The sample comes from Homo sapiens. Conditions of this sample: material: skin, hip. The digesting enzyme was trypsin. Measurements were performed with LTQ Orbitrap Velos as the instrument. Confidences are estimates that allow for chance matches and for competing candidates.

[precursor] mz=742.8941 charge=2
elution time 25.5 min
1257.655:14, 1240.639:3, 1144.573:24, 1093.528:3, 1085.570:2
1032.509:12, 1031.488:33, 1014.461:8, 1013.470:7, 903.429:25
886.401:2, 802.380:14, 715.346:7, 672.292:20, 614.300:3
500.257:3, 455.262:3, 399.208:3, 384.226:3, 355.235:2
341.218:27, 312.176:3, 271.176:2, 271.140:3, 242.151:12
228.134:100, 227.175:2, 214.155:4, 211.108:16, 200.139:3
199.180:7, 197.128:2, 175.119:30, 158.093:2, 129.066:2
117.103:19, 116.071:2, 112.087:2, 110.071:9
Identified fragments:
175.119: y1 +R
312.176: y2 +H
399.208: y3 +S
500.257: y4 +T
614.300: y5 +N
715.346: y6 +T
802.380: y7 +S
903.429: y8 +T
1031.488: y9 +Q
1144.573: y10 +I
1257.655: y11 +I
228.134: b2 +VQ
341.218: b3 +I
158.093: y1-NH3
886.401: y8-NH3
1013.470: y9-H2O
1014.461: y9-NH3
211.108: b2-NH3
200.139: a2
199.180: int(II-CO)
214.155: int(QI-CO)
227.175: int(II)
242.151: int(QI)
355.235: int(QII)
110.071: imm(H)
112.087: imm(R-NH3)
Candidates:
* VQIIQTSTNTSHR, probability 0.99
PTMs: none; Chemical formula: C61H105N21O22; Mass error: -0.4 ppm; Matched intensity: 83%; Cleavages seen: 11 of 12; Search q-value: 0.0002; Protein match: Keratin, type II cytoskeletal 1b (KRT77, Q7Z794); Position in protein: 562-574; Stretches of unproven order: V1-Q2